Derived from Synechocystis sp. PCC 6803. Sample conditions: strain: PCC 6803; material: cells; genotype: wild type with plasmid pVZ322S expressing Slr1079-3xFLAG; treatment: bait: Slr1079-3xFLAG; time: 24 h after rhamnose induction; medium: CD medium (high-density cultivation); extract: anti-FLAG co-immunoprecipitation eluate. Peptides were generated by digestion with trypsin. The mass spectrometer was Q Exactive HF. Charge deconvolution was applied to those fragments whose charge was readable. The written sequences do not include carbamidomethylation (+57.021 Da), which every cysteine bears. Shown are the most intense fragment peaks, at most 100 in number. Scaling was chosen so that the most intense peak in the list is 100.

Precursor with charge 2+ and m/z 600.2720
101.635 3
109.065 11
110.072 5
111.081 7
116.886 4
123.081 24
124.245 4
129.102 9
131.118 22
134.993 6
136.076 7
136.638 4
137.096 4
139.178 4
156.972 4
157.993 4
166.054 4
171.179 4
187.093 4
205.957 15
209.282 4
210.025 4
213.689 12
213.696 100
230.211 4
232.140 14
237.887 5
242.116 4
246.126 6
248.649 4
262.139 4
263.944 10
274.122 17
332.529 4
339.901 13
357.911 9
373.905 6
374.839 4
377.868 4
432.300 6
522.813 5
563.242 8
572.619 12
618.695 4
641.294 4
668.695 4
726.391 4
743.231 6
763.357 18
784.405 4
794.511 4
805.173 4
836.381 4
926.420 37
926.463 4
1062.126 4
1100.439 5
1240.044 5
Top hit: ICYTVTDDGR
P(correct): 0.90
Formula: C49H78N14O19S; Intensity explained: 21%; Bonds covered: 4 of 9; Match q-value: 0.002; Protein match: Large ribosomal subunit protein uL24 (rplX, P73309); Protein's organism: Synechocystis sp.; Measured neutral mass: 1198.529 Da; Stretches of unproven order: I1-C2, T4-V5, T6-D8, G9-R10
Peak annotations: Y immonium at 136.076; y2 at 232.140; a2 at 246.126; b2 at 274.122; y5 at 563.242; y7 at 763.357; y8 at 926.420